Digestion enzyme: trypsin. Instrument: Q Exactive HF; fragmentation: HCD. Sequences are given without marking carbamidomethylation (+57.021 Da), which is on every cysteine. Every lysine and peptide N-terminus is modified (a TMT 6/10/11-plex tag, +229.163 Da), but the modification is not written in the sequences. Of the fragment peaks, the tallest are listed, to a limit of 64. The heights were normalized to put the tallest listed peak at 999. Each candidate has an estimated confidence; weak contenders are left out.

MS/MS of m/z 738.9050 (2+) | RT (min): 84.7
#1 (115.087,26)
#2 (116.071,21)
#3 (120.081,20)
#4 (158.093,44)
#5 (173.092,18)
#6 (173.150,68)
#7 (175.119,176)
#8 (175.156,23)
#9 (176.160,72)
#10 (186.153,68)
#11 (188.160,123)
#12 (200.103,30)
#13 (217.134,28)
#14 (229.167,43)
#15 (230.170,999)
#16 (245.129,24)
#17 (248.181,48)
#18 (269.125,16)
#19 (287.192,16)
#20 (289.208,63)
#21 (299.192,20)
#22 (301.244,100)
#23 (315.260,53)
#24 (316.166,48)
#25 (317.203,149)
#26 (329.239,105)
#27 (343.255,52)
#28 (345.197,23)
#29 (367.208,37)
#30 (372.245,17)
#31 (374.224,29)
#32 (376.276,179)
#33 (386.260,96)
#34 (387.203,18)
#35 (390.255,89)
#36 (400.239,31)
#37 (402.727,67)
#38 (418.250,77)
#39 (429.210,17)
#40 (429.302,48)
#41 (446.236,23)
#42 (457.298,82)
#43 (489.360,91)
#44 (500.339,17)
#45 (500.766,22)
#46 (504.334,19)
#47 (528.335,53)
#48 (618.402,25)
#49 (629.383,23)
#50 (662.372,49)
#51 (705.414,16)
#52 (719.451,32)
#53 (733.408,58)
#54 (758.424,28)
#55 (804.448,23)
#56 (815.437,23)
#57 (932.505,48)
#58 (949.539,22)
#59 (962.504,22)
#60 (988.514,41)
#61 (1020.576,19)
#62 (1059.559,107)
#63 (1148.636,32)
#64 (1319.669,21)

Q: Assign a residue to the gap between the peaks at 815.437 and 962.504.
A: The spacing comes out at 147.067. That corresponds to phenylalanine (F), residue mass 147.068.

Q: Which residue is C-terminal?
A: Arginine [R].

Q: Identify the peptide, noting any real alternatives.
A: STPFAAQVAAER (very high, 99%)

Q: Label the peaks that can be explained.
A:
230.170 whole tag
175.119 y1
317.203 b1
1059.559 y10
390.255 a2
418.250 b2
289.208 a1
733.408 b5
662.372 b4
932.505 b7
316.166 internal PFA
158.093 y1-NH3
400.239 b2-H2O
804.448 b6
446.236 y4
815.437 y8
962.504 y9
120.081 F immonium
387.203 internal PFAA
429.210 y4-NH3
705.414 a5
Probable second peptide in the scan: VGAATETELK (2+, m/z 738.94): y1 376.276, b2 386.260, b3 457.298, y2 489.360, b4 528.335, y3 618.402, b5 629.383, y4 719.451, b6 758.424, y6 949.539, b8 988.514, y7 1020.576, y9 1148.636